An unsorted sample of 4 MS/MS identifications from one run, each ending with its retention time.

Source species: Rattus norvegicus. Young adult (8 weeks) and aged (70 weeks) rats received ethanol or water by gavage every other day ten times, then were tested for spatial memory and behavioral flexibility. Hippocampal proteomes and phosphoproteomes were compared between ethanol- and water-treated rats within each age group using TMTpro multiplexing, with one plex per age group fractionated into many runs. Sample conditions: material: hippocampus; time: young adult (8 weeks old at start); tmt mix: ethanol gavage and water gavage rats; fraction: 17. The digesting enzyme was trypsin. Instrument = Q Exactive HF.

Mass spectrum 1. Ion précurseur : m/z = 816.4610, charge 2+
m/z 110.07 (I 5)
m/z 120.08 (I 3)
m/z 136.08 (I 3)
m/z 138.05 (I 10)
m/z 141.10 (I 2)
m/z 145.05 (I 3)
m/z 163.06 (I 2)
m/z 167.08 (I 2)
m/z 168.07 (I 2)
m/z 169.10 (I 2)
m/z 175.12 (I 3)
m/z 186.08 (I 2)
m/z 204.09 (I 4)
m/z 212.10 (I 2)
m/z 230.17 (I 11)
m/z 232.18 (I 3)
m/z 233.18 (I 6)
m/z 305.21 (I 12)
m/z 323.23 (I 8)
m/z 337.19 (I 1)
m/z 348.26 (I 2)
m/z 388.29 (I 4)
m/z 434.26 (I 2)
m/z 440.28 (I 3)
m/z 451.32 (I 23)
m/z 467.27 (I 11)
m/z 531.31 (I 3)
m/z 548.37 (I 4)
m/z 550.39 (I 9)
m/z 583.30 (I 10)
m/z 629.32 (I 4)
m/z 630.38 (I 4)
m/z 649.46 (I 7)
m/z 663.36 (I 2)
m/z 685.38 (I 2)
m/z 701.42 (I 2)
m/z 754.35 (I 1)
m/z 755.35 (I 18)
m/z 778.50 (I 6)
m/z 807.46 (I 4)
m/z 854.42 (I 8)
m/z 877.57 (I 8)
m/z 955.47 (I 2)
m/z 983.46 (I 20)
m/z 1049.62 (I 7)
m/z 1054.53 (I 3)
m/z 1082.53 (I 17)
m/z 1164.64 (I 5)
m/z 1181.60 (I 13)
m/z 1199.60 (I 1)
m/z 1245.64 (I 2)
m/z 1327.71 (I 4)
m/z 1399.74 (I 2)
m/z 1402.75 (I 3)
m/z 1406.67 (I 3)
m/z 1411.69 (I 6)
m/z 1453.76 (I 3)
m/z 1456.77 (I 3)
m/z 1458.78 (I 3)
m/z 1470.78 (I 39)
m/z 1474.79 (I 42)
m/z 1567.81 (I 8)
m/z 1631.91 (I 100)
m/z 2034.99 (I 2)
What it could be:
1. [TMTpro]-YN[Deamidated]GDVEVVK[TMTpro] 0.99
Fragment annotation: y1 = 451.32; y2 = 550.39; y3 = 649.46; y4 = 778.50; y5 = 877.57; y7 = 1049.62; y8 = 1164.64; b2 = 583.30; b4 = 755.35; b5 = 854.42; b6 = 983.46; b7 = 1082.53; b8 = 1181.60; a1 = 440.28; a6 = 955.47; a7 = 1054.53; precursor-H2O(2+) = 807.46; precursor = 1631.91; Y immonium = 136.08; whole tag = 305.21
Elution time: 56.6 minutes

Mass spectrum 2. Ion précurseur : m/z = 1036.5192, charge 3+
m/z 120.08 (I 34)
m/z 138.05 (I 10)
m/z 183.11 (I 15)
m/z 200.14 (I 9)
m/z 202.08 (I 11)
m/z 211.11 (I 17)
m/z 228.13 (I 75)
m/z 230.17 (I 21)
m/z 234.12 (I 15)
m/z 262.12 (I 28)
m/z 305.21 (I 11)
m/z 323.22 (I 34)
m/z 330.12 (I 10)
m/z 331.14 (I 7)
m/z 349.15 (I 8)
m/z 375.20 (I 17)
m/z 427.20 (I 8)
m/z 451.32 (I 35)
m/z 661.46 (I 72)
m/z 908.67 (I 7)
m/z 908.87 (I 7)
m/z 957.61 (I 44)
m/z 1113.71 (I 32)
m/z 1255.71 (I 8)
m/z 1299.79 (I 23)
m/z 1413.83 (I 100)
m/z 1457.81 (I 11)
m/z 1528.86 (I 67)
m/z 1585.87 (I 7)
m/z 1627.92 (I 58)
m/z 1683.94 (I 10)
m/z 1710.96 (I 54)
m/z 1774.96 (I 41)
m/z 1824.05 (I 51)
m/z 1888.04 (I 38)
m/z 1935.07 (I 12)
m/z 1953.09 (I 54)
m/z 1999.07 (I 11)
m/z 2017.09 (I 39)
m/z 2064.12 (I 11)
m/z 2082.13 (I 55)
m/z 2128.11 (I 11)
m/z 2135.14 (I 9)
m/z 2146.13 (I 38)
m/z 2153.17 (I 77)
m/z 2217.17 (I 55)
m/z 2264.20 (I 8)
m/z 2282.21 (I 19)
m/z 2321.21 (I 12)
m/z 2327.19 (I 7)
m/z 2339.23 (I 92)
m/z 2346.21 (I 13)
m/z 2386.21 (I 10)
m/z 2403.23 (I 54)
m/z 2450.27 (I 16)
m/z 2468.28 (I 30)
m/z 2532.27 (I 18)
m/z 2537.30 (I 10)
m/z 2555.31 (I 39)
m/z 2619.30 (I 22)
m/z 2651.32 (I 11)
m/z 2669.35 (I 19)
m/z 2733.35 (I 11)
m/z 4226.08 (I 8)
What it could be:
1. LNFNSEGEAEELM[Oxidation]VDNWRPAQPLK[TMTpro] 0.99
Fragment annotation: y1 = 451.32; y3 = 661.46; y6 = 957.61; y7 = 1113.71; y8 = 1299.79; y9 = 1413.83; y10 = 1528.86; y11 = 1627.92; y12 = 1774.96; y13 = 1888.04; y14 = 2017.09; y15 = 2146.13; y16 = 2217.17; y17 = 2346.21; y18 = 2403.23; y19 = 2532.27; y20 = 2619.30; y21 = 2733.35; b2 = 228.13; b3 = 375.20; y12-CH4SO = 1710.96; y13-CH4SO = 1824.05; y14-CH4SO = 1953.09; y14-H2O = 1999.07; y15-CH4SO = 2082.13; y15-H2O = 2128.11; y16-CH4SO = 2153.17; y17-CH4SO = 2282.21; y18-CH4SO = 2339.23; y18-NH3 = 2386.21; y19-CH4SO = 2468.28; y20-CH4SO = 2555.31; y21-CH4SO = 2669.35; b2-NH3 = 211.11; a2 = 200.14; int(NS) = 202.08; int(NF-CO) = 234.12; int(NF) = 262.12; int(FNS-H2O) = 331.14; int(FNS) = 349.15; F immonium = 120.08; whole tag = 305.21
Elution time: 73.9 minutes

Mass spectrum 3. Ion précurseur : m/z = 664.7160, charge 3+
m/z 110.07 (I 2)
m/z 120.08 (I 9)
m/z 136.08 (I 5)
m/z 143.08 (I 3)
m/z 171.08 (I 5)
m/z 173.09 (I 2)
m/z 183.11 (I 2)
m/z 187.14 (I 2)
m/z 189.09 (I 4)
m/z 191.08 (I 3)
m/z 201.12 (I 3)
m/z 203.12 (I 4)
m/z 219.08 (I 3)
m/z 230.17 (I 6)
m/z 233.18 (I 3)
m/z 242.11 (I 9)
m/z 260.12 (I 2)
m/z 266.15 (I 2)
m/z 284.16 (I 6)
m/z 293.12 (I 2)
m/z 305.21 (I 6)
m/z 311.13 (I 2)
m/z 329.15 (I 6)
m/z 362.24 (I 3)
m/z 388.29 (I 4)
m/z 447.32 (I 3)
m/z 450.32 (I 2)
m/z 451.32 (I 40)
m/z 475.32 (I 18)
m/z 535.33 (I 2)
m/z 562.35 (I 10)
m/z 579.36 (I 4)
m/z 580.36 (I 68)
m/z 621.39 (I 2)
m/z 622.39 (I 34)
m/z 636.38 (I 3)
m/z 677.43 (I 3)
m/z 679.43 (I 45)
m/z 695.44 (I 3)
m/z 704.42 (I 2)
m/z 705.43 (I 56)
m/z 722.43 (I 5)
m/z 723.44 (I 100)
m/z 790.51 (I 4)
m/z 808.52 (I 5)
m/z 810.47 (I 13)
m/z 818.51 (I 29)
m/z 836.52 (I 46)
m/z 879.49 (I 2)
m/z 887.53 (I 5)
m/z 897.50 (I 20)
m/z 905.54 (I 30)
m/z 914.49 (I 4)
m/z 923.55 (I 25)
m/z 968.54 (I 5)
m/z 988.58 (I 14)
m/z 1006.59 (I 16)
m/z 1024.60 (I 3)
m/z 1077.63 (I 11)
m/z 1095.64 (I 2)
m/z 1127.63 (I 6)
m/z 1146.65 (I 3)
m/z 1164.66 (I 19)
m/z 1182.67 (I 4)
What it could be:
1. [TMTpro]-GIFTISTASMVEK[TMTpro] 0.99
Fragment annotation: y1 = 451.32; y2 = 580.36; y3 = 679.43; y4 = 810.47; y5 = 897.50; y6 = 968.54; b1 = 362.24; b2 = 475.32; b3 = 622.39; b4 = 723.44; b5 = 836.52; b6 = 923.55; b7 = 1024.60; b8 = 1095.64; b9 = 1182.67; y2-H2O = 562.35; y5-H2O = 879.49; b4-H2O = 705.43; b5-H2O = 818.51; b6-H2O = 905.54; b7-H2O = 1006.59; b8-H2O = 1077.63; b9-H2O = 1164.66; a2 = 447.32; a4 = 695.44; a5 = 808.52; int(ST-H2O) = 171.08; int(TA) = 173.09; int(IS-H2O) = 183.11; int(ST) = 189.09; int(SM-CO) = 191.08; int(IS) = 201.12; int(SM) = 219.08; int(STA-H2O) = 242.11; int(STA) = 260.12; F immonium = 120.08; whole tag = 305.21
Elution time: 84.4 minutes

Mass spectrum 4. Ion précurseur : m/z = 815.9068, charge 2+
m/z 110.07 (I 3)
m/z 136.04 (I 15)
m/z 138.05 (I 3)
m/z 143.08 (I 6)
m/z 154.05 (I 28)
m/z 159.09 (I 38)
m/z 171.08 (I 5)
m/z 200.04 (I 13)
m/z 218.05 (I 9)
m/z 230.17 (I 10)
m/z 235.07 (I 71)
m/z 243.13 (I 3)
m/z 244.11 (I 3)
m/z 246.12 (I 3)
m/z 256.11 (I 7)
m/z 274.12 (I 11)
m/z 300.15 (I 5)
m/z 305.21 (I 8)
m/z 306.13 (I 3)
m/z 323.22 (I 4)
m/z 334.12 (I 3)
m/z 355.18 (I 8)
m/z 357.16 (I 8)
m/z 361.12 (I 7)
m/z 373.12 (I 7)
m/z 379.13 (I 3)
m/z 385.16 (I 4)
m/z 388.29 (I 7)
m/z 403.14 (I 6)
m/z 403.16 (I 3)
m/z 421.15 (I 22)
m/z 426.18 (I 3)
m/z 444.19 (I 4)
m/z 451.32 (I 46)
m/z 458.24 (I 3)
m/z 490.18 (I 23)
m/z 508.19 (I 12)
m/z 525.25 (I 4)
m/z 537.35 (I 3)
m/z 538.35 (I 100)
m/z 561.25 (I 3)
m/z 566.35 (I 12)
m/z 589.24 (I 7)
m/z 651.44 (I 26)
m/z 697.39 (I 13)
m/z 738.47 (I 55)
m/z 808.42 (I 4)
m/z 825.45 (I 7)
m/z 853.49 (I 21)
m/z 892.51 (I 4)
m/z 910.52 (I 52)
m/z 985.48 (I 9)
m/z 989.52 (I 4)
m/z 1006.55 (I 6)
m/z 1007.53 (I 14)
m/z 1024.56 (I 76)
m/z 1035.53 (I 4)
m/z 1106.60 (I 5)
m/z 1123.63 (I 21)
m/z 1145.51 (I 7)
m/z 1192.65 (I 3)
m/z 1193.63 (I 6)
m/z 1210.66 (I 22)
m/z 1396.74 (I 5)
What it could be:
1. SM[Oxidation]WSVNGDSISK[TMTpro] 0.99
Fragment annotation: y1 = 451.32; y2 = 538.35; y3 = 651.44; y4 = 738.47; y5 = 853.49; y6 = 910.52; y7 = 1024.56; y8 = 1123.63; y9 = 1210.66; y10 = 1396.74; b2 = 235.07; b3 = 421.15; b4 = 508.19; y6-H2O = 892.51; y7-H2O = 1006.55; y7-NH3 = 1007.53; y8-NH3 = 1106.60; y9-H2O = 1192.65; y9-NH3 = 1193.63; b2-CH4SO = 171.08; b3-CH4SO = 357.16; b3-H2O = 403.14; b4-CH4SO = 444.19; b4-H2O = 490.18; b5-H2O = 589.24; int(WS-CO) = 246.12; int(WS-H2O) = 256.11; int(WS) = 274.12; int(M[Oxidation]W-CO) = 306.13; int(M[Oxidation]W) = 334.12; W immonium = 159.09; whole tag = 305.21
Elution time: 50.6 minutes